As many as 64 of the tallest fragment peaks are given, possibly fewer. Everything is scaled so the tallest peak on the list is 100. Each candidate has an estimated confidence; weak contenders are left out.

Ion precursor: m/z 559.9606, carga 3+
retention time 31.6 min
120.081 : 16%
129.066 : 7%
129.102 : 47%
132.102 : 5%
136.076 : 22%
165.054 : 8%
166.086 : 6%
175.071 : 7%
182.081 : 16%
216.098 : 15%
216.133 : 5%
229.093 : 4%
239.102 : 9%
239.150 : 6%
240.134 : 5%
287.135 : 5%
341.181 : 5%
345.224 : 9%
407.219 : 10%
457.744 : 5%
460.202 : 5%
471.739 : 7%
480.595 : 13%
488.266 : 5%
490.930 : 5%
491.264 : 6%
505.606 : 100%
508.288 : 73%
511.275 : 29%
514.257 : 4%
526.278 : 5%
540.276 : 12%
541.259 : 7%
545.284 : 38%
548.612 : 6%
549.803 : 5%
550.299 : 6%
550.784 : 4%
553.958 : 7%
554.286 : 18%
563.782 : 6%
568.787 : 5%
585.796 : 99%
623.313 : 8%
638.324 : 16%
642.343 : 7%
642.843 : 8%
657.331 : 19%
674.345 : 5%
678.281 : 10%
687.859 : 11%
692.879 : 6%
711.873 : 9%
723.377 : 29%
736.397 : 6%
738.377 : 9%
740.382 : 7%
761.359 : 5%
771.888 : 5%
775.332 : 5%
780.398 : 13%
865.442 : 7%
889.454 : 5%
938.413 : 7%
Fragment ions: 182.08 y1 +Y, 239.10 y2 +G, 508.29 y4 +LR, 623.31 y5 +D, 736.40 y6 +L, 865.44 y7 +E, 511.28 y8^2 +R, 568.79 y9^2 +D, 488.27 y12^3 +AVR, 526.28 y13^3 +N, 216.10 b2 +TN, 287.14 b3 +A, 657.33 b6 +VRD, 407.22 b7^2 +R, 471.74 b8^2 +E, 585.80 b10^2 +LD, 642.34 b11^2 +L, 491.26 y4-NH3, 638.32 y10-NH3^2, 687.86 y11-NH3^2, 723.38 y12-NH3^2, 780.40 y13-NH3^2, 711.87 b12-NH3^2, 740.38 b13-NH3^2, 553.96 precursor-H2O^3, 554.29 precursor-NH3^3, 136.08 immonium Y, 642.84 b11^2 M+1
Sequences that fit:
1) TNAVRDRELDLRGY (confidence 99%)
Error: +0.3 ppm; Matched intensity: 54%; Backbone bonds with an ion: 12 of 13; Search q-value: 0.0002; Source protein: U2 small nuclear ribonucleoprotein A' (SNRPA1, P09661); Position in protein: 16-29; Order taken from the database: V4-R5

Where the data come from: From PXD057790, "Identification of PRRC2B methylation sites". The sample was obtained from Homo sapiens. Sample conditions: strain: HEK 293T; extract: chymotrypsin digest. Digestion protease: chymotrypsin. Spectra were recorded on Q Exactive using HCD fragmentation.